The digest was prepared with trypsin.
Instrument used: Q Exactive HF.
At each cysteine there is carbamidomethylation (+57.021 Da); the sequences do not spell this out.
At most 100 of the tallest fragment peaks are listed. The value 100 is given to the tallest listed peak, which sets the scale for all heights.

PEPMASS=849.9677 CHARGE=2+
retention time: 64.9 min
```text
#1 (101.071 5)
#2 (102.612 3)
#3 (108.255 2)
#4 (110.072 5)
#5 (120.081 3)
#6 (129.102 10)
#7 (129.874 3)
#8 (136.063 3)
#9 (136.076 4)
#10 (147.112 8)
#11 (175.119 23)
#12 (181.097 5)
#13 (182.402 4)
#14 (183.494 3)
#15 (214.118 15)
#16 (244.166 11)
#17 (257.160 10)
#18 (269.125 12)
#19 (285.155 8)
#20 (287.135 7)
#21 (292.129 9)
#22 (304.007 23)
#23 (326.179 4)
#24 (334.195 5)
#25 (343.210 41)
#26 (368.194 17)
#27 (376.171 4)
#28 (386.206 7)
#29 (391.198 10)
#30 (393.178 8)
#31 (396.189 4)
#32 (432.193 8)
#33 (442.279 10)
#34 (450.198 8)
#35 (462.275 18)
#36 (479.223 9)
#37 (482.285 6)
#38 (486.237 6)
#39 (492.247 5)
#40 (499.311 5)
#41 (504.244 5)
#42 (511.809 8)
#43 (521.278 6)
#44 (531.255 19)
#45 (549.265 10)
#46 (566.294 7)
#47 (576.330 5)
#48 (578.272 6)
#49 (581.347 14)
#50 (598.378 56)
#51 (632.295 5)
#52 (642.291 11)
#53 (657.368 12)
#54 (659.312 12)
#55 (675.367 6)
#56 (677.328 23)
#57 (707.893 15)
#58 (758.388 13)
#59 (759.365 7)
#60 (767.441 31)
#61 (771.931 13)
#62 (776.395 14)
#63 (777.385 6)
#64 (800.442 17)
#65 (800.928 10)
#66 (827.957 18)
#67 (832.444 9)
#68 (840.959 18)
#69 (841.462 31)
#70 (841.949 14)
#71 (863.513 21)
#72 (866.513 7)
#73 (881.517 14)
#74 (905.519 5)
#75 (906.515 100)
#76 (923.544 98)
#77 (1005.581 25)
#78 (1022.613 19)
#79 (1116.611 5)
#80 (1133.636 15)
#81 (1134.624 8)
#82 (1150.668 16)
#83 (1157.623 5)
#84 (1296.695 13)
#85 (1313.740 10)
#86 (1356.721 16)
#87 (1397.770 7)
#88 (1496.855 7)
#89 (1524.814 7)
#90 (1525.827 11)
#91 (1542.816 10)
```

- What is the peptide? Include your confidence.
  {"VGGATYQVPVEVRPAR": "99%"}

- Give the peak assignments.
  101.071 = Q immonium, 129.102 = a2, 136.076 = Y immonium, 175.119 = y1, 214.118 = b3, 257.160 = a4, 285.155 = b4, 287.135 = int. GGAT, 292.129 = int. YQ, 326.179 = y3-NH3, 343.210 = y3, 368.194 = b5-H2O, 386.206 = b5, 391.198 = int. YQV, 393.178 = int. TYQ, 462.275 = y8²⁺, 482.285 = y4-NH3, 492.247 = int. TYQV, 499.311 = y4, 511.809 = y9²⁺, 531.255 = b6-H2O, 549.265 = b6, 581.347 = y5-NH3, 598.378 = y5, 657.368 = y11²⁺, 659.312 = b7-H2O, 677.328 = b7, 707.893 = y12²⁺, 758.388 = b8-H2O, 759.365 = b8-NH3, 771.931 = y14²⁺, 776.395 = b8, 800.442 = y15²⁺, 840.959 = parent-H2O²⁺, 841.462 = parent-NH3²⁺, 905.519 = y8-H2O, 906.515 = y8-NH3, 923.544 = y8, 1005.581 = y9-NH3, 1022.613 = y9, 1133.636 = y10-NH3, 1150.668 = y10, 1296.695 = y11-NH3, 1313.740 = y11, 1356.721 = b13, 1397.770 = y12-NH3, 1524.814 = b15, 1525.827 = y14-NH3, 1542.816 = y14

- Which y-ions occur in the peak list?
  y1, y3, y4, y5, y8, y9, y10, y11, y12, y14 and y15.

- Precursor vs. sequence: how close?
  The theoretical m/z is 849.9679, which gives an error of -0.3 ppm.

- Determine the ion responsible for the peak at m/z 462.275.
  The peak at m/z 462.275 belongs to y8²⁺, i.e. the last 8 residues (PVEVRPAR), charge 2+.

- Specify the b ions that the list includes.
  b3, b4, b5, b6, b7, b8, b13 and b15.